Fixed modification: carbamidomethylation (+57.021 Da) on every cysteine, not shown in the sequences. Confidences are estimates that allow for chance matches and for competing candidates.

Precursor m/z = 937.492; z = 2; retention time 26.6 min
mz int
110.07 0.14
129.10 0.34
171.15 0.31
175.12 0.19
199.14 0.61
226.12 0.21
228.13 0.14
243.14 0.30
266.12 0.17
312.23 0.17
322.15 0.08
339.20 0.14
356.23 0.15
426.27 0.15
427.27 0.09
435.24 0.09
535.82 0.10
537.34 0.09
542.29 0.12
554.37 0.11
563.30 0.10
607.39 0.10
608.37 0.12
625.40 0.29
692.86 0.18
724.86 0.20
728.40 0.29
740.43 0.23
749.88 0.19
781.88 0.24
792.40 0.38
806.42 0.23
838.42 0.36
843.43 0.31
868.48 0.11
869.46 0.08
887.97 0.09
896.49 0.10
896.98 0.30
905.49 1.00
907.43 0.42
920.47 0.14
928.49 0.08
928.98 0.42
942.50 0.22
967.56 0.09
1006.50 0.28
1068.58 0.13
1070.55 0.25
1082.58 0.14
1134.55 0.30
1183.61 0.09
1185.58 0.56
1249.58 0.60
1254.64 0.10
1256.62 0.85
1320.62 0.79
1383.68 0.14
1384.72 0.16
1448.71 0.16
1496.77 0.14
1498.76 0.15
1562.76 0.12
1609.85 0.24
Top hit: VVLNKADQVDTQQLM[+15.9949]R
Estimated probability: 99%
Modifications: oxidation on M15
Intensity explained: 82%
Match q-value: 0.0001
Organism: Homo sapiens
Residues the ladder does not order: T11-Q12
Annotated peaks: 175.12 -> y1; 322.15 -> y2; 435.24 -> y3; 563.30 -> y4; 792.40 -> y6; 907.43 -> y7; 1006.50 -> y8; 1134.55 -> y9; 1249.58 -> y10; 1320.62 -> y11; 1448.71 -> y12; 724.86 -> y12^2+; 1562.76 -> y13; 781.88 -> y13^2+; 838.42 -> y14^2+; 887.97 -> y15^2+; 199.14 -> b2; 312.23 -> b3; 426.27 -> b4; 554.37 -> b5; 625.40 -> b6; 740.43 -> b7; 868.48 -> b8; 967.56 -> b9; 1082.58 -> b10; 728.40 -> y6-CH4SO; 843.43 -> y7-CH4SO; 942.50 -> y8-CH4SO; 1070.55 -> y9-CH4SO; 1185.58 -> y10-CH4SO; 1256.62 -> y11-CH4SO; 1384.72 -> y12-CH4SO; 692.86 -> y12-CH4SO^2+; 1498.76 -> y13-CH4SO; 749.88 -> y13-CH4SO^2+; 806.42 -> y14-CH4SO^2+; 537.34 -> b5-NH3; 607.39 -> b6-H2O; 608.37 -> b6-NH3; 171.15 -> a2; 905.49 -> precursor-CH4SO^2+; 928.49 -> precursor-H2O^2+; 928.98 -> precursor-NH3^2+; 228.13 -> internal LN; 243.14 -> internal NK; 356.23 -> internal LNK; 427.27 -> internal LNKA

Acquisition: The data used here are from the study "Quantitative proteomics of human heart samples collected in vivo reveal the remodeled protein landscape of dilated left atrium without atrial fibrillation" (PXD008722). The origin of the sample is Homo sapiens. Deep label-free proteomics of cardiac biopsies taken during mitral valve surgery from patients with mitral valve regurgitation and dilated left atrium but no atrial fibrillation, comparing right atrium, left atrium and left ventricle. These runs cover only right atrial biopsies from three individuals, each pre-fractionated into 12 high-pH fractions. The enzyme used for digestion was trypsin. The measurements used Q Exactive as the mass spectrometer and HCD for fragmentation.